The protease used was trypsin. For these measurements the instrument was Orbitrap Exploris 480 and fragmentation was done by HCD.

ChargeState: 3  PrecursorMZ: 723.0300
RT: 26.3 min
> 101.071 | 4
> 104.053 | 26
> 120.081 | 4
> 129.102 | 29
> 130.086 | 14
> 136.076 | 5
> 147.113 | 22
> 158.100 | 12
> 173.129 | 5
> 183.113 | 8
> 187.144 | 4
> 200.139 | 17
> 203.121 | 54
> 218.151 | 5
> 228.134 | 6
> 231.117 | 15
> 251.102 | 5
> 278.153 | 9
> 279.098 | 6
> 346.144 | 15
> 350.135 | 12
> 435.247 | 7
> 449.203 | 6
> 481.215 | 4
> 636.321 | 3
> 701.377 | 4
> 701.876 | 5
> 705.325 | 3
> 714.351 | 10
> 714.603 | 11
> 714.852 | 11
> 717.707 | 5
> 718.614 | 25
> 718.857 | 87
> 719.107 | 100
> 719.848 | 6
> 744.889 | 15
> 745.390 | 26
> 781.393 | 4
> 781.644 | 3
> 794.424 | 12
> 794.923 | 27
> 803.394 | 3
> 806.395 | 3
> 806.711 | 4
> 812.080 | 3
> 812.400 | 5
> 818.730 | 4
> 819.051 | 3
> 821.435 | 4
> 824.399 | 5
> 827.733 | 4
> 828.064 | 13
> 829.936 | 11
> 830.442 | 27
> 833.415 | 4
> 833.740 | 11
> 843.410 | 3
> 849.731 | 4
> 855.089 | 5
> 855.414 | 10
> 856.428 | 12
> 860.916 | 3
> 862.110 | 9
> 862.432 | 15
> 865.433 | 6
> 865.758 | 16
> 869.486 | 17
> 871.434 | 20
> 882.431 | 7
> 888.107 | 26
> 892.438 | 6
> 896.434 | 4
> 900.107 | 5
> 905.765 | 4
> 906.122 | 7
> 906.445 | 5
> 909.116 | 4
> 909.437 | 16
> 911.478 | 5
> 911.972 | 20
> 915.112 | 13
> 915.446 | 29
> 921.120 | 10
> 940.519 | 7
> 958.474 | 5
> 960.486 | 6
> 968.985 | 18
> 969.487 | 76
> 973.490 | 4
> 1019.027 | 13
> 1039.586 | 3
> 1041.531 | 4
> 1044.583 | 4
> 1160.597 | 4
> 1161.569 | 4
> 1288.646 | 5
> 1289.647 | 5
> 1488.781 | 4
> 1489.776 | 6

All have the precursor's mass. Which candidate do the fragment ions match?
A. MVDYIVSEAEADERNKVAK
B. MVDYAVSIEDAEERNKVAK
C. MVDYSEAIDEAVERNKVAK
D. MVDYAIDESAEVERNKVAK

B
Totals of matched b and y ions: 7 for A, 13 for B, 7 for C and 8 for D.

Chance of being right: 0.99
Explained peaks:
imm. M 104.053
y1-H2O 129.102
y1-NH3 130.086
imm. Y 136.076
y1 147.113
y2-H2O 200.139
a2 203.121
y2 218.151
b2 231.117
b3 346.144
internal DYA 350.135
internal VDYA 449.203
y11-NH3++ 636.321
y12++ 701.377
y12++ isotope 701.876
y13++ 744.889
y13++ isotope 745.390
y14++ 794.424
y15-NH3++ 821.435
y15++ 829.936
y16++ 911.478
y17-NH3++ 960.486
y17++ 968.985
y9 1044.583
y11 1288.646
y11 isotope 1289.647
y13 1488.781
y13 isotope 1489.776